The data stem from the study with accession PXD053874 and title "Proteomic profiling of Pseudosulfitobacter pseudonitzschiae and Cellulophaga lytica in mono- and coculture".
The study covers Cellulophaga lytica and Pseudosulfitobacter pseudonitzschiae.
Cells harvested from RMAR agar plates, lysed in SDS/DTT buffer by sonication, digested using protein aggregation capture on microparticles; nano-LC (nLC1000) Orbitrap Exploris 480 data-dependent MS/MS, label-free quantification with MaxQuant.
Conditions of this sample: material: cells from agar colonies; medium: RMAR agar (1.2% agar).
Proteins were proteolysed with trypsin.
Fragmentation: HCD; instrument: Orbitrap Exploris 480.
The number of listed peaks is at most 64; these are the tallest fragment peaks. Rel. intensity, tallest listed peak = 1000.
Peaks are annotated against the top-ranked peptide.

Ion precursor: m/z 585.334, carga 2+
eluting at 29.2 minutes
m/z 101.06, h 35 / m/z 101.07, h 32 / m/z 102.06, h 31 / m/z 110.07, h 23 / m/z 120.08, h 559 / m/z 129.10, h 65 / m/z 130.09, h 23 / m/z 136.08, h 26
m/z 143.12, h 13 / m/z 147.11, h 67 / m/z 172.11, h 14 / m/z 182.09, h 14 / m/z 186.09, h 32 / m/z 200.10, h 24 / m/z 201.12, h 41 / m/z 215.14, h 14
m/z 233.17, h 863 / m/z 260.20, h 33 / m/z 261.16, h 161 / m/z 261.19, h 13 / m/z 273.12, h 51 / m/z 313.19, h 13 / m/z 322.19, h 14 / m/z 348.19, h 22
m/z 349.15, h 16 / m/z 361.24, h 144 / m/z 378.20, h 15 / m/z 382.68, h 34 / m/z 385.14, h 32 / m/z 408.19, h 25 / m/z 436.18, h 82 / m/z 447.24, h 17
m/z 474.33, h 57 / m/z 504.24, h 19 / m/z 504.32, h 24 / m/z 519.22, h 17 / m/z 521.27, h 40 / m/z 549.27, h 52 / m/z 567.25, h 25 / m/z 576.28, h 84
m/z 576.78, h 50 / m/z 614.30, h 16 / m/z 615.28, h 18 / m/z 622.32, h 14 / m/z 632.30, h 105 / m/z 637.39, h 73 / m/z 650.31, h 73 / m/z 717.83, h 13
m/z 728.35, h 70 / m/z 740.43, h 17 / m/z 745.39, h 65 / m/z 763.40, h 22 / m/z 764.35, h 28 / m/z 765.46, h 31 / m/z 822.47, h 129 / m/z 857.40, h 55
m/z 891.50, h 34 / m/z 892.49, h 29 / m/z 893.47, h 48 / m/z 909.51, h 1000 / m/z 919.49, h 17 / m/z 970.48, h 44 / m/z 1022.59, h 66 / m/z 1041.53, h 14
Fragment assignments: 909.51: y8, 233.17: a2, 120.08: imm(F), 261.16: b2, 361.24: y3, 822.47: y7, 436.18: int(SGQY), 637.39: y5, 147.11: y1, 1022.59: y9, 129.10: y1-H2O, 474.33: y4, 273.12: int(SGQ), 201.12: int(IS), 891.50: y8-H2O, 260.20: y2, 186.09: int(GQ), 101.07: imm(Q), 765.46: y6, 136.08: imm(Y), 130.09: y1-NH3, 348.19: b3, 349.15: int(GQY), 378.20: int(YIT), 215.14: int(IT)
Best match: FISGQYITIK
Estimated confidence: 99%
Could also be: -
PTMs: none; Monoisotopic mass: 1168.6492 Da; Matched intensity: 74%; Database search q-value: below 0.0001; Protein match: Nitric oxide dioxygenase (Celly_1376, F0RHT9); Protein positions: 36-45; Order taken from the database: none